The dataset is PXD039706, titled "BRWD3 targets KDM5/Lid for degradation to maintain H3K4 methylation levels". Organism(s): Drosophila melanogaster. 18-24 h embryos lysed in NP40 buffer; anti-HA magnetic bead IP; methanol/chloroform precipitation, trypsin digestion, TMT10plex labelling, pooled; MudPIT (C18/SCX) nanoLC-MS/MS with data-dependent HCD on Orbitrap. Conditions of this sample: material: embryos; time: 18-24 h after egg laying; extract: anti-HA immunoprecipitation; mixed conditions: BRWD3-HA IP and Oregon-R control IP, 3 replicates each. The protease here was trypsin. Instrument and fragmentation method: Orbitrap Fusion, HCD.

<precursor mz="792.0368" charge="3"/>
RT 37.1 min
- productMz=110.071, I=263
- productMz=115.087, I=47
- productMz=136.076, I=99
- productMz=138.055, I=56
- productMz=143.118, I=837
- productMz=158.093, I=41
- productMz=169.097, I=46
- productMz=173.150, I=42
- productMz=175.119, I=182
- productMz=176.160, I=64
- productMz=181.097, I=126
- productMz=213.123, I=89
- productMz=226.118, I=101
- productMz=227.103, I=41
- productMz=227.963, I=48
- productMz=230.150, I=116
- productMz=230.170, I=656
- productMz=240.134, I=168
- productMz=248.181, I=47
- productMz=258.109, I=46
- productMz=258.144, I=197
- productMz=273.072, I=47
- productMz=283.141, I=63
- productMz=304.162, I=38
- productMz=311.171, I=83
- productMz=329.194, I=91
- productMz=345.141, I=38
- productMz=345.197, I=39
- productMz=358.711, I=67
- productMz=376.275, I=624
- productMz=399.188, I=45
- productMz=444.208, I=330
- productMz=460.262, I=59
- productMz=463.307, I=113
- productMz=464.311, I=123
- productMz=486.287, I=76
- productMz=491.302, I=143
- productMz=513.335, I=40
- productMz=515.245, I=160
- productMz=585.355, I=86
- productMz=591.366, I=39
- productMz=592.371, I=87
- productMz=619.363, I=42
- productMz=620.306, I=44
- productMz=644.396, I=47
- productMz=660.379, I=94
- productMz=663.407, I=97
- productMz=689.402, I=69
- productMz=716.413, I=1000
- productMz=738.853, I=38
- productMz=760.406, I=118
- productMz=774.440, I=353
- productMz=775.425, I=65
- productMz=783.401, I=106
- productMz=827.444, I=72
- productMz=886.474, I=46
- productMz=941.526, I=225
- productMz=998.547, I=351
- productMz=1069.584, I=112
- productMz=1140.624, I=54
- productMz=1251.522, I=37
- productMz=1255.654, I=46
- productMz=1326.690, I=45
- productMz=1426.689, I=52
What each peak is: 175.119 y1+; 304.162 y2+; 620.306 y5+; 460.262 b2+; 660.379 b4+; 886.474 b6+; 158.093 y1-NH3+; 110.071 imm H; 230.170 whole tag
Candidate: (tmt)-ETLSPETHDDNANTSTQER
Estimated confidence: 90%
Next best: none close
Formula: C92[13C]4H153N28[15N]O41 | Mass error: +0.1 ppm | Share of listed intensity explained: 16% | Bonds covered: 6 of 18 | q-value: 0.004 | From protein: Protein purity of essence (poe, Q9VLT5) | Location: 586-604 | Measured neutral mass: 2373.089 Da | Stretches of unproven order: E1-T2, L3-S4, P5-E6, T7-T14, S15-Q17